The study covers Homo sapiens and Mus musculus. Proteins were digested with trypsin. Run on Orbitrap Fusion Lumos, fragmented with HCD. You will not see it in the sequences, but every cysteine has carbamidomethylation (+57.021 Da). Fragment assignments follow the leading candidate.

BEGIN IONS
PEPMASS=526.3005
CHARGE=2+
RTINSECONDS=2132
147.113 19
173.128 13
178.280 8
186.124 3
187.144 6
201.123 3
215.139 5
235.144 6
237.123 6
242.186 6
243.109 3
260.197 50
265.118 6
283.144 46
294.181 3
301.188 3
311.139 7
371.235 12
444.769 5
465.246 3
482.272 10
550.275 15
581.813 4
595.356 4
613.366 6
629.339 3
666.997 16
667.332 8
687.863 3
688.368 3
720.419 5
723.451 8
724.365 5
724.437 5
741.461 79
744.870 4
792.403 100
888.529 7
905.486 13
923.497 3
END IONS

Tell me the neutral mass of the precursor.
Multiplying (m/z − 1.00728) by 2 gives a neutral mass of 1050.586 Da.

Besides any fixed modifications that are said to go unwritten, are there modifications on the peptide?
None to report.

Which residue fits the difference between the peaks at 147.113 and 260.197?
The difference is 113.084, which corresponds to leucine or isoleucine (L/I), residue mass 113.084.

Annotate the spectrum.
{"147.113": "y1 +K", "260.197": "y2 +L", "741.461": "y6", "371.235": "y6++", "888.529": "y7 +F", "444.769": "y7++", "311.139": "b2 +YF", "792.403": "b6", "905.486": "b7 +L", "242.186": "y2-H2O", "723.451": "y6-H2O", "724.437": "y6-NH3", "283.144": "a2", "482.272": "int PRLD", "595.356": "int PRLDL"}

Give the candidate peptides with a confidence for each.
YFPRLDLK
Chance of being right: 99%

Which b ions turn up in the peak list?
b2, b6 and b7.

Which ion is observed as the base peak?
Ion: b6. m/z: 792.403. Corresponds to the first 6 residues (YFPRLD), charge 1+.

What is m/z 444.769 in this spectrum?
m/z 444.769, ion y7++, the last 7 residues (FPRLDLK), charge 2+.

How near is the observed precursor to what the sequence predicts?
The theoretical m/z is 526.3004, which gives an error of +0.2 ppm.